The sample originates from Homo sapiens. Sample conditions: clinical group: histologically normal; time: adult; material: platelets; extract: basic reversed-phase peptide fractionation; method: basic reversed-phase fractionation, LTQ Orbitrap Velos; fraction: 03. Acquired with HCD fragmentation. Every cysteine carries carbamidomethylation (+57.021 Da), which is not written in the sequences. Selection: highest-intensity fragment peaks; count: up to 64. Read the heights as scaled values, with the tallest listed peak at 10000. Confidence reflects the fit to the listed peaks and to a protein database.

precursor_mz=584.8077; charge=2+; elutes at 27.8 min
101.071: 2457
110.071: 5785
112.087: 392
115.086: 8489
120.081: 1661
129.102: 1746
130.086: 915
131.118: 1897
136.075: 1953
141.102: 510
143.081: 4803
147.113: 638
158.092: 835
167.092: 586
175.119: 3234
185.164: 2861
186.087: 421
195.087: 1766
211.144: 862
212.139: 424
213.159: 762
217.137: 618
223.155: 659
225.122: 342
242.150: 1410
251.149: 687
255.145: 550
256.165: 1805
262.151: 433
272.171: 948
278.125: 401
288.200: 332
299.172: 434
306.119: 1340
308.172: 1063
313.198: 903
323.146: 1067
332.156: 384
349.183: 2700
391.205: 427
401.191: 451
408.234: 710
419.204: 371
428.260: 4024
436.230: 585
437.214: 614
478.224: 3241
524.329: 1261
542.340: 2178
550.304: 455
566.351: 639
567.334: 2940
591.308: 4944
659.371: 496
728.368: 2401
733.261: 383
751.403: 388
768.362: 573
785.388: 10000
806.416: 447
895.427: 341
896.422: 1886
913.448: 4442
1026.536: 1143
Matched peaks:
ion	m/z
immonium Q	101.071
immonium H	110.071
immonium R-NH3	112.087
a1	115.086
b1	143.081
y1-NH3	158.092
int GH-CO	167.092
y1	175.119
int QG	186.087
int GH	195.087
int HL-CO	223.155
int LQ	242.150
int HL	251.149
b2	256.165
y2	262.151
int LQG	299.172
int GHL	308.172
int QGH	323.146
y3-NH3	332.156
y3	349.183
int LQGH	436.230
int GHLE	437.214
y4	478.224
y5	591.308
y6	728.368
y7-NH3	768.362
y7	785.388
y8-NH3	896.422
y8	913.448
y9	1026.536
Proposed peptide: [Carbamyl]-VLQGHLESSR (confidence 99%)
Theoretical neutral mass: 1167.5996 Da
Error: +1.0 ppm
Cleavages seen: 9 of 9